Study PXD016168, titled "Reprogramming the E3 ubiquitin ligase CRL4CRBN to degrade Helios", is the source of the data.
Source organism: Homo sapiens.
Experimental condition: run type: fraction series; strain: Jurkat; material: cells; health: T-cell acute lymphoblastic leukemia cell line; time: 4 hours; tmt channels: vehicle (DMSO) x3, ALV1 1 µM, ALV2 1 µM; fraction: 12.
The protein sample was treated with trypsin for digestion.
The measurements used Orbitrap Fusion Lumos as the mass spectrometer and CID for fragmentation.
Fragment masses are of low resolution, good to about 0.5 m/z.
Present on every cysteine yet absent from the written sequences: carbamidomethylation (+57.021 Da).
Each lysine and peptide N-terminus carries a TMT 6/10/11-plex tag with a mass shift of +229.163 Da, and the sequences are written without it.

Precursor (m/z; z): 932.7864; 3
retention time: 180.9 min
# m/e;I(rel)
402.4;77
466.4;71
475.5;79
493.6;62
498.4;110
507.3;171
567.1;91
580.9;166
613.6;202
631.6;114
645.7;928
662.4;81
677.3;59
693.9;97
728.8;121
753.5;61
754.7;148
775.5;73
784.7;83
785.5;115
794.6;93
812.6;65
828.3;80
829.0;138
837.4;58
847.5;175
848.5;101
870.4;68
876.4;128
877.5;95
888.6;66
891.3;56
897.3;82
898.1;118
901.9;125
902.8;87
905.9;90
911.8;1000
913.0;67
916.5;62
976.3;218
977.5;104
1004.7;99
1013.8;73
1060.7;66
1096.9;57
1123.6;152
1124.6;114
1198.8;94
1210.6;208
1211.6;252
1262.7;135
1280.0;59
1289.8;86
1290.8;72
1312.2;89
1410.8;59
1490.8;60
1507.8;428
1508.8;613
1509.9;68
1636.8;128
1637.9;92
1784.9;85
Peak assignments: 402.4 (b2); 507.3 (b7++); 580.9 (b8++); 645.7 (b9++); 662.4 (b4 or y11++); 677.3 (y5); 693.9 (b10++); 754.7 (y13++); 775.5 (b5); 847.5 (y7); 848.5 (y7 isotope); 876.4 (b6); 1060.7 (b17++); 1123.6 (y9); 1124.6 (y9 isotope); 1210.6 (y10); 1289.8 (b9); 1290.8 (b9 isotope); 1410.8 (y12); 1490.8 (y13-NH3); 1507.8 (y13); 1636.8 (y14); 1637.9 (y14 isotope)
First choice: GDIM(ox)ITHFEPSISFEGLCNEVR - near certain, 99%
PTMs: oxidation on M4; Calculated monoisotopic mass: 2795.3461 Da; Error: -3.1 ppm; Intensity explained: 40%; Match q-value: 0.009; Source protein: Protein kinase C iota type (PRKCI, P41743); Organism: Homo sapiens; Order not fixed by the main ion series: G1-D2, I3-I5, S11-I12, F14-E15, G16-L17, C18-R22